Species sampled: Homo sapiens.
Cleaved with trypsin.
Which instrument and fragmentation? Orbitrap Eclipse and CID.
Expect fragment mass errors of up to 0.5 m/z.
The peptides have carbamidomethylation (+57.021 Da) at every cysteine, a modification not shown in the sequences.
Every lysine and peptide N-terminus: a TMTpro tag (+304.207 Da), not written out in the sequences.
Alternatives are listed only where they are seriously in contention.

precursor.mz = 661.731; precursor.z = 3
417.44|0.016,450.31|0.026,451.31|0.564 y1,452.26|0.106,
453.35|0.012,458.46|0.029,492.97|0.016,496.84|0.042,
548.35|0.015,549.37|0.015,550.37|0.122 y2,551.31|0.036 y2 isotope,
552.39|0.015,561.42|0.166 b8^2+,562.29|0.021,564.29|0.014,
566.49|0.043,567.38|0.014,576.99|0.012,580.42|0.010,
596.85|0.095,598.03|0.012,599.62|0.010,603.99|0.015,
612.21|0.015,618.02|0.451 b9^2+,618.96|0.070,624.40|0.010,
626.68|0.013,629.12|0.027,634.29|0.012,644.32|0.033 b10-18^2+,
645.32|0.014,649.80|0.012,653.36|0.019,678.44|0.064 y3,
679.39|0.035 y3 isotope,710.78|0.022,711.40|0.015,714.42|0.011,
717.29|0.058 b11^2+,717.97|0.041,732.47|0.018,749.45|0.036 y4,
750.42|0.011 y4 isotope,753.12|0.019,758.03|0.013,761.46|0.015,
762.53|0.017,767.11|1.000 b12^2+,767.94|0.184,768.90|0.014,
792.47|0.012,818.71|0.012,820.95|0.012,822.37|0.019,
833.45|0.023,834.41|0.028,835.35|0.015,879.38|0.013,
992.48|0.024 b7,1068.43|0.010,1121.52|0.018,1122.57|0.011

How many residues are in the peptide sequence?
13 amino acid residues.

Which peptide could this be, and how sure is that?
FADALGLELAQVK
Estimated probability: 0.99

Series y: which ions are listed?
y1, y2, y3 and y4.

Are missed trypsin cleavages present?
No.